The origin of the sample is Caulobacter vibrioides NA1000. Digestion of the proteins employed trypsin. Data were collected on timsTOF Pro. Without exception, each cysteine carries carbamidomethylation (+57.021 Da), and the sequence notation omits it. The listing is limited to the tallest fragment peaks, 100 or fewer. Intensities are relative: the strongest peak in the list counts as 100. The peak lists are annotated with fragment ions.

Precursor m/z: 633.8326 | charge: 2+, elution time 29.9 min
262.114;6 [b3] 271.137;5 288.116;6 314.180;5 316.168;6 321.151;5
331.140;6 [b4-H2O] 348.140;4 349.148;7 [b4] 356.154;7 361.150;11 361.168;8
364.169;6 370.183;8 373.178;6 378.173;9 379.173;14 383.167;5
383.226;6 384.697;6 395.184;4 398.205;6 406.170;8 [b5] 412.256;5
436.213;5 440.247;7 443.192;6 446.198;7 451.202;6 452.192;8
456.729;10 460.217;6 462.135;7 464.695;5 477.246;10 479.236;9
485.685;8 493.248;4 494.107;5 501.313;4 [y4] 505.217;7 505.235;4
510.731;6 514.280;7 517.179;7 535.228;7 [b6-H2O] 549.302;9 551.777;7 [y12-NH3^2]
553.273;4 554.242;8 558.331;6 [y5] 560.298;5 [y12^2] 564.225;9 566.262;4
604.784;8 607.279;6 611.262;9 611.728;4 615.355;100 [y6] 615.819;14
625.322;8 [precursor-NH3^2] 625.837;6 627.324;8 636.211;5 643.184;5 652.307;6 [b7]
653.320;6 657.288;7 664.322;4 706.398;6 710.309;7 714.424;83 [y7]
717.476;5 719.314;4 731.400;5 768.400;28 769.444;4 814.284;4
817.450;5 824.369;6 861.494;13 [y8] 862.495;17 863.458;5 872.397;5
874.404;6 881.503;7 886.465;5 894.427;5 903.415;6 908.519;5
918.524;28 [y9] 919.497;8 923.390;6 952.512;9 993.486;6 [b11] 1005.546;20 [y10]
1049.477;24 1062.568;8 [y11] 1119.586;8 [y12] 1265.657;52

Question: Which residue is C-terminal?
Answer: That is arginine (R).

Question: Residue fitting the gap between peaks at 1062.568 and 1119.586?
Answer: It works out to 57.018, which fits glycine (G) (residue mass 57.021).

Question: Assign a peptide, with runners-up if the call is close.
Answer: FGGSGFVGGQVVR (prob. 99%)